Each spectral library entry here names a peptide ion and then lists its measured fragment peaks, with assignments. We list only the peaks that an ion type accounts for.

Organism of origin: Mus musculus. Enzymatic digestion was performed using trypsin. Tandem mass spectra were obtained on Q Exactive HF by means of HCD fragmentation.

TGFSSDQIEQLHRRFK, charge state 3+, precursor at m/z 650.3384
101.072 6 Q immonium
102.056 7 E immonium
110.072 12 H immonium
120.081 97 F immonium
129.103 21 y1-H2O
130.087 10 y1-NH3
131.082 14 a2
147.113 24 y1
159.077 23 b2
207.113 6 internal-FS-CO
235.109 6 internal-FS
306.146 8 b3
613.858 10 y9 2+
644.331 6 precursor-H2O 3+
669.378 5 y10-NH3 2+
677.887 21 y10 2+
735.405 18 y11 2+
778.922 43 y12 2+
813.432 7 y13-H2O 2+
813.919 10 y13-NH3 2+
822.436 100 y13 2+
887.460 5 y14-NH3 2+
895.970 31 y14 2+
924.484 23 y15 2+
Est. probability: 0.99